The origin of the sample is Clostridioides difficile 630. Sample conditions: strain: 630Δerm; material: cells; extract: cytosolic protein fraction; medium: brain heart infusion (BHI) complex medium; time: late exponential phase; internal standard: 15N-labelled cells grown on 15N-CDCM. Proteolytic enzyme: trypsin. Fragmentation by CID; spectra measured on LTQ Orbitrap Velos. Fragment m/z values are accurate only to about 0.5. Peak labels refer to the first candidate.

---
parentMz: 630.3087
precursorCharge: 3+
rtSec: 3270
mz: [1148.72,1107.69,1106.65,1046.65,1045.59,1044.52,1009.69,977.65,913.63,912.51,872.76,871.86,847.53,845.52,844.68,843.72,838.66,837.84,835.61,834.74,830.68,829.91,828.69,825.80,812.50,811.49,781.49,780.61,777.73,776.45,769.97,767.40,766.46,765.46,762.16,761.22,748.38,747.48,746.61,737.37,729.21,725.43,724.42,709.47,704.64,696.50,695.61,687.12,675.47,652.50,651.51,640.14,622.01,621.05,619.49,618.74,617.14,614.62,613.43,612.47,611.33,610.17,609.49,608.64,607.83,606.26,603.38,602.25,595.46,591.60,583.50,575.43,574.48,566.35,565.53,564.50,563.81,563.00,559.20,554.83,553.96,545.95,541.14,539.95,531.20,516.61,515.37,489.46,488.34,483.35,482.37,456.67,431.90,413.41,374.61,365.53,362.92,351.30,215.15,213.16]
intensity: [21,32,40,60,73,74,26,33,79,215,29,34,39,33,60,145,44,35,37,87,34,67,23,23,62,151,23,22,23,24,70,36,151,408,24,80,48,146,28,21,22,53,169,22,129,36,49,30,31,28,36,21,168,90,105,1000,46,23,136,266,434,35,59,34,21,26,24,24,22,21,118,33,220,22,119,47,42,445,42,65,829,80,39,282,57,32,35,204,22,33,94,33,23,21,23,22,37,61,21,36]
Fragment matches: 553.96 is y_10-H2O²⁺ or y_15-H2O³⁺, 563.00 is y_10²⁺, 611.33 is y_5, 765.46 is b_7, 539.95 is b_10²⁺, 574.48 is b_11-H2O²⁺, 912.51 is y_8, 489.46 is b_9²⁺, 724.42 is y_6, 811.49 is y_7, 766.46 is b_7 13C, 747.48 is b_7-H2O, 843.72 is b_15²⁺, 704.64 is b_13²⁺, 583.50 is b_11²⁺, 482.37 is y_4, 913.63 is y_8 13C, 812.50 is y_7 13C, 351.30 is y_3, 725.43 is y_6 13C, 213.16 is b_2, 483.35 is y_4 13C
Best hit: VIHDVSNPDTSIEMFGK
Probability correct: 99%
Elemental formula: C82H129N21O28S; Matched intensity: 50%; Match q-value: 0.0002; Protein's organism: Clostridioides difficile; Neutral mass: 1887.904 Da